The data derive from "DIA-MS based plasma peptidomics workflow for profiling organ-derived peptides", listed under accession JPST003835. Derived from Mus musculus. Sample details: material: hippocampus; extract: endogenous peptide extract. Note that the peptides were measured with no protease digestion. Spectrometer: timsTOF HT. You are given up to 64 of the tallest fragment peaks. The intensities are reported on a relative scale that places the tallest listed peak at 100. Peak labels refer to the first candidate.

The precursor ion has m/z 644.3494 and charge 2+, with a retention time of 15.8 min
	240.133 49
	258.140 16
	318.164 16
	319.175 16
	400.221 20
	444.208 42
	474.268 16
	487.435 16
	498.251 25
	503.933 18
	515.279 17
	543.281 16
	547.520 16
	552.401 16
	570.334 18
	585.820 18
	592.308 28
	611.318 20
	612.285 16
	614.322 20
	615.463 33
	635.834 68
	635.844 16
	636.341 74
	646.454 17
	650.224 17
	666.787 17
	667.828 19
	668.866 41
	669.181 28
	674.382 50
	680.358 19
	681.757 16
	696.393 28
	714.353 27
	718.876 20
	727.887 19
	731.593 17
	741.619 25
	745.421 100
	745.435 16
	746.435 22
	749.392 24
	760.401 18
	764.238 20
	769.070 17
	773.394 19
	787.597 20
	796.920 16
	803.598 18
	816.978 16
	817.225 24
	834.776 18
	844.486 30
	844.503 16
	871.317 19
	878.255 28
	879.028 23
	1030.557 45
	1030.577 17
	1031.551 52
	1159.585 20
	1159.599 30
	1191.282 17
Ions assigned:
y3 318.164
y4 474.268
y6 674.382
y7 745.421
y8 844.486
y10 1030.557
y11 1159.599
b2 258.140
b4 444.208
b5 543.281
b6 614.322
b2-H2O 240.133
a5 515.279
parent-NH3++ 635.834
parent-NH3++ M+1 636.341
Sequences that fit:
* KEADVATVRLGE, probability 99%
Formula: C54H94N16O20
Matched intensity: 37%
Backbone bonds with an ion: 7 of 11
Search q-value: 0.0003
Organism: Mus musculus
Residues the ladder does not order: A3-D4, T7-V8, L10-E12